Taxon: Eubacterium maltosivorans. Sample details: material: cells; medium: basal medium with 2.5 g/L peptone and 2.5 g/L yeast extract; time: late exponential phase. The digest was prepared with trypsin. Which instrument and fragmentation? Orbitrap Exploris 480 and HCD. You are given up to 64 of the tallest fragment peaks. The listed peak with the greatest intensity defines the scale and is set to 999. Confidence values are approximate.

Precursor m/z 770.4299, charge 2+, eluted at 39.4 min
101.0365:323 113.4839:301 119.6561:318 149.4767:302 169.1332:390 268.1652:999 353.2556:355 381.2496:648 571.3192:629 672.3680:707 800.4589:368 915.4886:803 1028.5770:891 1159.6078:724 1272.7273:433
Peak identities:
y5	571.32
y7 +TK	800.46
y8 +D	915.49
y9 +L	1028.58
y10 +M	1159.61
y12++ +AL	672.37
b3 +PVA	268.17
b4 +L	381.25
a2	169.13
a4	353.26
Peptide: PVALMLDTKGPEIR
Conf.: 99%
Formula: C68H118N18O20S; Error: -2.5 ppm; Intensity explained: 80%; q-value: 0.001; Species: Eubacterium maltosivorans; Neutral mass: 1538.845 Da; Specificity: one end was not made by the enzyme